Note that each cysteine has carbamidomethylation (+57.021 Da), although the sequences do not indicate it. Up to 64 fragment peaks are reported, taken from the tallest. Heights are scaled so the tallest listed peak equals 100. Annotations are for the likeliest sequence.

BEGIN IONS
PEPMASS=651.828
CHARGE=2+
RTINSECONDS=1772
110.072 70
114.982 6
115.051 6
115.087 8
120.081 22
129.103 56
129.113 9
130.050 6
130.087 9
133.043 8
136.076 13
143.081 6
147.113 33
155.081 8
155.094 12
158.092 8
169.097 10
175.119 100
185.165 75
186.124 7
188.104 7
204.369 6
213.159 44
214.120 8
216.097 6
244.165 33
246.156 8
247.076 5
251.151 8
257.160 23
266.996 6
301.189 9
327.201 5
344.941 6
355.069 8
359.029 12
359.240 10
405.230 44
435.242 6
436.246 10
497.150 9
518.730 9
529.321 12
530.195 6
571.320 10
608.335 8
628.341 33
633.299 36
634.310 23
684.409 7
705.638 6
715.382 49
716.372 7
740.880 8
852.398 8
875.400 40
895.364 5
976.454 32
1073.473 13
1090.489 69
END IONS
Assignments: 129.113 -> imm. R, 133.043 -> imm. C(cam), 155.081 -> internal GP, 158.092 -> y1-NH3, 175.119 -> y1, 185.165 -> a2, 186.124 -> internal VN-CO, 188.104 -> internal NT-CO, 213.159 -> b2, 214.120 -> internal VN, 216.097 -> internal NT, 246.156 -> y2, 327.201 -> b3, 359.240 -> y3, 571.320 -> y5, 628.341 -> y6, 715.382 -> y7, 875.400 -> y8, 976.454 -> y9, 1073.473 -> y10-NH3, 1090.489 -> y10
Peptide matches: {"IVNTCSGPDIAR": "very high"}
Mods: only the fixed ones; Elemental formula: C53H91N17O19S; Explained intensity: 49%; Protein: Epidermal growth factor receptor kinase substrate 8-like protein 2 (EPS8L2, Q9H6S3); Residues: 354-365

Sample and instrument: Taxon: Homo sapiens. Conditions of this sample: material: liver tissue; method: LC-MS/MS, Q Exactive HF. The method of fragmentation was HCD.